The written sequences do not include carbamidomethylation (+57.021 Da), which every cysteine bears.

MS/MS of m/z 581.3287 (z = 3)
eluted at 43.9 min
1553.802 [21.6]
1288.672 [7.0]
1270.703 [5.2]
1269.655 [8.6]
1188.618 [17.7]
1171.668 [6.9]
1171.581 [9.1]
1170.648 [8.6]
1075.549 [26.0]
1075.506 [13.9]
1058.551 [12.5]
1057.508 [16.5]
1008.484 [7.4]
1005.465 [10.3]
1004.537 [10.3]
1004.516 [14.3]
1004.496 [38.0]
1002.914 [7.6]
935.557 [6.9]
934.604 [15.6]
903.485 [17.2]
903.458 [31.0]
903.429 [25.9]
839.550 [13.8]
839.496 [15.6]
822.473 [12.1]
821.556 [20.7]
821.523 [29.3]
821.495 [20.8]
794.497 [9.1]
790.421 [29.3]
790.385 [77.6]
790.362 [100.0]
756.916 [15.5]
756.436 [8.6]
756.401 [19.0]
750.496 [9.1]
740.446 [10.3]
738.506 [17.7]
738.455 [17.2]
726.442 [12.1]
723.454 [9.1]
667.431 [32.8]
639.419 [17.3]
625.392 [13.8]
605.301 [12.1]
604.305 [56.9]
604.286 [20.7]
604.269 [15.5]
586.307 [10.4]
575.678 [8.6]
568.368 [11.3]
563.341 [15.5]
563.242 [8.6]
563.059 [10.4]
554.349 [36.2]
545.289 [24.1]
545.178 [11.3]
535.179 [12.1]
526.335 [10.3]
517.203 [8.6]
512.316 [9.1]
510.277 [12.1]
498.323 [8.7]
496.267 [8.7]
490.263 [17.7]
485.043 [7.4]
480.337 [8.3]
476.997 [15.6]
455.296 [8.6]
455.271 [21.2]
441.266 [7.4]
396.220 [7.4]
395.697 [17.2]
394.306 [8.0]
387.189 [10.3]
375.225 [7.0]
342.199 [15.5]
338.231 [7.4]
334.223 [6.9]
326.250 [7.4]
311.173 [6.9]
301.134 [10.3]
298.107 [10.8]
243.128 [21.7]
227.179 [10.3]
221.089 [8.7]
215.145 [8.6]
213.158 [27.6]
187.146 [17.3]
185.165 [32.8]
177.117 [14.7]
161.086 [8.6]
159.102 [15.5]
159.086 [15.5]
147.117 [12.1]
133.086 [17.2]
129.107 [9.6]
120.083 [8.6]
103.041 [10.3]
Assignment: VLIEVLATLWNDEVK
Confidence in the match: very high
Alternative assignments: none found
Molecular formula: C81H132N18O24 | Calculated monoisotopic mass: 1740.9662 Da | Backbone bonds with an ion: 9 of 14 | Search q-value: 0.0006 | Protein match: Annexin (T265_08894, A0A074ZC71) | Position in protein: 166-180 | Protein's organism: Opisthorchis viverrini
Peak assignments: 375.225 -> y3 +EVK | 604.286 -> y5 +ND | 790.362 -> y6 +W | 395.697 -> y6++ | 903.458 -> y7 +L | 1004.496 -> y8 +T | 1075.549 -> y9 +A | 1188.618 -> y10 +L | 213.158 -> b2 +VL | 326.250 -> b3 +I | 554.349 -> b5 +EV | 667.431 -> b6 +L | 1057.508 -> y9-H2O | 1171.581 -> y10-NH3 | 586.307 -> y10-NH3++ | 1269.655 -> y11-H2O | 756.401 -> y13-H2O++ | 756.916 -> y13-NH3++ | 821.523 -> b8-H2O | 934.604 -> b9-H2O | 185.165 -> a2 | 342.199 -> IEV internal

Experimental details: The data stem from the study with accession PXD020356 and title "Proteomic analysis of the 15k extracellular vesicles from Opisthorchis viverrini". The sample analysed here came from Opisthorchis viverrini. Sample details: material: extracellular vesicles pelleting at 15,000 g (microvesicles); extract: EV cargo (luminal) proteins. Cleaved with trypsin. These spectra were measured on TripleTOF 6600.